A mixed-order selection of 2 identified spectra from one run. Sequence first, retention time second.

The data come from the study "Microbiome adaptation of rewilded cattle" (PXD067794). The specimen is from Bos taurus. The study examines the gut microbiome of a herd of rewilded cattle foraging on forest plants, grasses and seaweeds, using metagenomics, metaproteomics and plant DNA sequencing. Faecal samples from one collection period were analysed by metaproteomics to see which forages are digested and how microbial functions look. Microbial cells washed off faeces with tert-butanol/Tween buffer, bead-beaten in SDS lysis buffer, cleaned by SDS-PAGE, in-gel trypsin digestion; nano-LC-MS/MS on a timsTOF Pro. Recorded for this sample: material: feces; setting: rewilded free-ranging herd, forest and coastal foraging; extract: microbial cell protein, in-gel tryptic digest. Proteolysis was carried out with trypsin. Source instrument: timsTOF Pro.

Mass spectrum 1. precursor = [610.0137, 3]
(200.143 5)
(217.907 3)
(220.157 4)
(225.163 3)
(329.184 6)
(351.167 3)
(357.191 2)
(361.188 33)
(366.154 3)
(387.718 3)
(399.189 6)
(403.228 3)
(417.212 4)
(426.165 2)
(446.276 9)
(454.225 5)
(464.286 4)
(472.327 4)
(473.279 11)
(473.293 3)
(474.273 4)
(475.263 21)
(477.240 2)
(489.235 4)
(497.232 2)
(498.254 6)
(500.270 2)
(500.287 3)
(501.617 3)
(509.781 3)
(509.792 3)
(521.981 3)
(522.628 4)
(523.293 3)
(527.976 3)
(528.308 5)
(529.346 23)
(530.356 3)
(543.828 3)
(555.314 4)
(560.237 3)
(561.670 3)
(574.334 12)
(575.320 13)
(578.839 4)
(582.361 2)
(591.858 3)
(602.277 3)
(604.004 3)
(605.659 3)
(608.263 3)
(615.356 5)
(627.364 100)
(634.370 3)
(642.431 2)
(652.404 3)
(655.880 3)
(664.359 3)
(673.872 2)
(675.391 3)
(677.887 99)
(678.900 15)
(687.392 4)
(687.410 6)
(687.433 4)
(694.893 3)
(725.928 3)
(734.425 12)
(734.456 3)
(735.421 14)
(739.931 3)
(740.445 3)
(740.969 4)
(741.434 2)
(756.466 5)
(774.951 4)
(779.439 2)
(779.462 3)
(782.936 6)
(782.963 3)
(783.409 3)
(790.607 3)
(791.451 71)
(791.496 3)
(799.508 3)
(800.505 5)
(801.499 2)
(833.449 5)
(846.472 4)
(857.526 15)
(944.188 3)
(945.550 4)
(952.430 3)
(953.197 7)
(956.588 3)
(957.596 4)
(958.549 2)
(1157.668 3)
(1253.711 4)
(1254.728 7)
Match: FVNITPAEVGILVGKDR
Estimated probability: 99%
Peak assignments: 627.364 is y12++, 677.887 is y13++, 791.451 is y15++, 361.188 is b3+, 475.263 is y4+, 857.526 is y8+, 575.320 is b5+, 734.425 is y14++, 574.334 is y5+, 446.276 is a4+, 1254.728 is b12+, 782.936 is y15-NH3++, 399.189 is internal TPAE, 329.184 is internal NIT, 687.410 is y6+, 800.505 is y7+, 578.839 is y11++, 474.273 is b4+, 1253.711 is y12+, 956.588 is y9+, 604.004 is precursor-H2O+++, 725.928 is y14-NH3++
Retention time: 62.3 min

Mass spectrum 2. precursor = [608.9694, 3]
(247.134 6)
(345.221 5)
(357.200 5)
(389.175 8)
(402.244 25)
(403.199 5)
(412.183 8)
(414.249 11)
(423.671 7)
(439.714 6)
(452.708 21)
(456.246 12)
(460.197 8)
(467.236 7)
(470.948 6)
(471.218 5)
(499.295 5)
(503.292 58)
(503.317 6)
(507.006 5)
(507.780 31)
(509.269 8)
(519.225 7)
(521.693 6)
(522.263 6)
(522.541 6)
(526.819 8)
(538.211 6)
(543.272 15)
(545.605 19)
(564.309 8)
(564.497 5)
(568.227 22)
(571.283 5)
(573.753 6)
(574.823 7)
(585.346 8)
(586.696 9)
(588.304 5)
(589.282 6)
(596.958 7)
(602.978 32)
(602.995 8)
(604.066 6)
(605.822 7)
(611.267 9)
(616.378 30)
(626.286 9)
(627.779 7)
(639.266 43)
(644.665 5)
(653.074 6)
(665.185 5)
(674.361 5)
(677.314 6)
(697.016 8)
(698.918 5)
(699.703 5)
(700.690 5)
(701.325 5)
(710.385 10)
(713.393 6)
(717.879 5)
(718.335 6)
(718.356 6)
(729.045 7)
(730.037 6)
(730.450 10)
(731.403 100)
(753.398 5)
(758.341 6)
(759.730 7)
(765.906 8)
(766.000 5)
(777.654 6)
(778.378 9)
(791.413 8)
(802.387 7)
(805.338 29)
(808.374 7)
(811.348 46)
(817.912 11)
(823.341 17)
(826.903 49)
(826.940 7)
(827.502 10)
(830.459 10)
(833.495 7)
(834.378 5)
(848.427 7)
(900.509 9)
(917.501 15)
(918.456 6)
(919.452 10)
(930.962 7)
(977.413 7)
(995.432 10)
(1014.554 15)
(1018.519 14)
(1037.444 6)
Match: ATPPEEDAPSVDITNIR
Estimated probability: 99%
Peak assignments: 731.403 is y6+, 503.292 is y4+, 826.903 is y15++, 811.348 is b8+, 507.780 is y9++, 616.378 is y5+, 402.244 is y3+, 917.501 is y8+, 1014.554 is y9+, 817.912 is y15-H2O++, 830.459 is y7+, 995.432 is b10+, 778.378 is y14++, 977.413 is b10-H2O+, 713.393 is y6-H2O+, 357.200 is y6-H2O++
Retention time: 44.0 min